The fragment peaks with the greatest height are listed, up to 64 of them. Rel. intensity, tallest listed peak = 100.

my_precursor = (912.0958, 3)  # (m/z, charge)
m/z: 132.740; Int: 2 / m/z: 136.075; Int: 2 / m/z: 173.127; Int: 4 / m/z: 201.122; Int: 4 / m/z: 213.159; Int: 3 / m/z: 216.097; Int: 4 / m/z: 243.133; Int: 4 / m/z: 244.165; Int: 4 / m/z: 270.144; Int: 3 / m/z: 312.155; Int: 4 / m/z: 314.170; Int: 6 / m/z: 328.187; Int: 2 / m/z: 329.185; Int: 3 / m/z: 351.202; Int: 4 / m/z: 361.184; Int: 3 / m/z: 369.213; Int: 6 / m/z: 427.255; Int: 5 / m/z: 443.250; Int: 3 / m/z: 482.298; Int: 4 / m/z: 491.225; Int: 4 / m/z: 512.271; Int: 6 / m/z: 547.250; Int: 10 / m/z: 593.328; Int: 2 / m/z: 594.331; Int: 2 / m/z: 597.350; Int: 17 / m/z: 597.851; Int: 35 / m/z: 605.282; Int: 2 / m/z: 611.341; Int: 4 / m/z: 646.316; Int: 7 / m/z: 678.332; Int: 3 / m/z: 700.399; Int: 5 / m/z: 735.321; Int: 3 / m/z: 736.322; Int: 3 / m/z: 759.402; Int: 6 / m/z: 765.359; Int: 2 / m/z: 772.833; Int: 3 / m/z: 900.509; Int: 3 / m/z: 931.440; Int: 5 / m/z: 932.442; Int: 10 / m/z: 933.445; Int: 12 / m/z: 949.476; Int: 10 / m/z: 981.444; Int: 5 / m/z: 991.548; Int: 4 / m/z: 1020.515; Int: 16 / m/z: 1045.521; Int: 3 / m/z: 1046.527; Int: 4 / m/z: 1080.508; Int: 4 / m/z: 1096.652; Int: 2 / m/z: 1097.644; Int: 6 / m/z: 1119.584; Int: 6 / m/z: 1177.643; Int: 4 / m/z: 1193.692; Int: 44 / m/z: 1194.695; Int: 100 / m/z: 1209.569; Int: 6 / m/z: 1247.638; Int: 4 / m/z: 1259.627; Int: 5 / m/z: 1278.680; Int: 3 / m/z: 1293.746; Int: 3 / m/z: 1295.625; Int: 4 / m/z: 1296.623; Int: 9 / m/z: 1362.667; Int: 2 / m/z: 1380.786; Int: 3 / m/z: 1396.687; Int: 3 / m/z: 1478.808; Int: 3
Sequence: LGNHANASSEVEYDGAVAW(kyn)LVGEEGR
Estimated probability: 90%
Formula: C116H176N34O43
Precursor mass error: +0.9 ppm
Intensity explained: 26%
Bonds covered: 15 of 25
Protein: Probable acyl-CoA dehydrogenase FadE8 (fadE8, I6X9J0)
Protein's organism: Mycobacterium tuberculosis
Precursor neutral mass: 2733.266 Da
Order taken from the database: L1-A7, S9-E10, G22-E23, E24-R26
Fragment ions:
136.075 Imm-Y
361.184 y3
491.225 b10²⁺
547.250 y5
605.282 b12²⁺
646.316 y6
678.332 b7
735.321 b14-H2O²⁺
759.402 y7
765.359 b8
772.833 b15²⁺
932.442 y8-NH3
933.445 y17-NH3²⁺
949.476 y8
981.444 b10
1020.515 y9
1080.508 b11
1119.584 y10
1209.569 b12
1247.638 y12
1362.667 y13

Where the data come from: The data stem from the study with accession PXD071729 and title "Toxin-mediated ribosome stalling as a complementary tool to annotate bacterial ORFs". The origin of the sample is Mycobacterium tuberculosis H37Rv. Digestion was done with trypsin. MS instrument: Orbitrap Eclipse.